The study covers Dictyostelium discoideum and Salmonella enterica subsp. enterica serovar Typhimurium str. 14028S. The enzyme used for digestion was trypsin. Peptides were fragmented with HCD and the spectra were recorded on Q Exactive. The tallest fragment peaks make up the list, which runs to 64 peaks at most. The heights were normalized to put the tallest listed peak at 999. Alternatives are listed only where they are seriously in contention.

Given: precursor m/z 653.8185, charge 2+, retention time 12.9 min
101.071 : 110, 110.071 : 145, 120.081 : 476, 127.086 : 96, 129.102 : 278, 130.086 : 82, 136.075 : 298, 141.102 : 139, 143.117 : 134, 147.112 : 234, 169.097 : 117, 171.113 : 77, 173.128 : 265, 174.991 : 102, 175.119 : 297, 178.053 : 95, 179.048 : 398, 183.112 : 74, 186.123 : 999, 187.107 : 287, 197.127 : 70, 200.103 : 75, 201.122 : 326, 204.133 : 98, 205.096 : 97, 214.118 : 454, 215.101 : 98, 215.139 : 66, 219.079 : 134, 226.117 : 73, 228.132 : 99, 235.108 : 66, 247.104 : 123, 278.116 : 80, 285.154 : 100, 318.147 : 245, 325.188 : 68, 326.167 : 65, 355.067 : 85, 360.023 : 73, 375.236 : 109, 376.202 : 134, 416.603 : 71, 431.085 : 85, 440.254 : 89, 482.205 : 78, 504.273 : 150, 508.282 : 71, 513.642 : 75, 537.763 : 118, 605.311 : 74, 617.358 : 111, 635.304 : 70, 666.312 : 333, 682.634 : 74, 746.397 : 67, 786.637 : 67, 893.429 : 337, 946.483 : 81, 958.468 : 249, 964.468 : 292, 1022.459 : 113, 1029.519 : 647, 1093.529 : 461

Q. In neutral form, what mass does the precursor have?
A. It is 1305.622 Da, since (m/z − 1.00728) × 2 gives that value.

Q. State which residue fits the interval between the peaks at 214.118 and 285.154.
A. Gap 71.036: alanine (A), residue mass 71.037.

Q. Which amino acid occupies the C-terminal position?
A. R (arginine).

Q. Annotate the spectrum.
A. 175.119 is y1 | 375.236 is y3 | 504.273 is y4 | 617.358 is y5 | 746.397 is y6 | 893.429 is y7 | 1022.459 is y8 | 1093.529 is y9 | 214.118 is b2 | 285.154 is b3 | 1029.519 is y9-CH4SO | 186.123 is a2

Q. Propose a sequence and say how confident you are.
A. NVAEM[Oxidation]EIESLR - 99%

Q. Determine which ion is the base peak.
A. m/z 186.123 is labelled a2, which refers to the first 2 residues (NV), charge 1+, minus CO.

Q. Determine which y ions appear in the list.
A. y1, y3, y4, y5, y6, y7, y8 and y9.